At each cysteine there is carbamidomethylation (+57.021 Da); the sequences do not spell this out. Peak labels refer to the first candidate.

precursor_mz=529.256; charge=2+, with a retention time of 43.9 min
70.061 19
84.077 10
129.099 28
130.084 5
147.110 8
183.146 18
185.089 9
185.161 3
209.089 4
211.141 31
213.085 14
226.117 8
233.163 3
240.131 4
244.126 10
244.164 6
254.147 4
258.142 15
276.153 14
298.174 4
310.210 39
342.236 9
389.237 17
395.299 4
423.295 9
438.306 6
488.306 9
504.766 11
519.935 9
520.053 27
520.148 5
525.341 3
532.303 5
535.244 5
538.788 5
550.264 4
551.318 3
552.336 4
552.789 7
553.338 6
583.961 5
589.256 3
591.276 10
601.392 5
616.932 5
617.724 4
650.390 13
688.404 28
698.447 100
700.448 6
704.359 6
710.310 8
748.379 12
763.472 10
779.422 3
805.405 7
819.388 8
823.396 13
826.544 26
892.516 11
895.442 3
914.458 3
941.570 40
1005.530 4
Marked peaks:
710.310 → y6
823.396 → y7
Rank 1: AYLDEYGAR, 90%
Mods: none
Molecular formula: C47H68N12O16
Calculated mass: 1056.4876 Da
Backbone bonds with an ion: 2 of 8
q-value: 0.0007
Measured neutral mass: 1056.497 Da
Residues whose order the peaks leave open: A1-Y2, D4-R9

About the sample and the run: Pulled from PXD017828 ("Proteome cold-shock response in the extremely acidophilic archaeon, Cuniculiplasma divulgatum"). Biological source: Cuniculiplasma divulgatum. Experimental condition: strain: S5 (JCM 30642T); material: cells; medium: modified DSMZ medium 88. Cleaved with trypsin.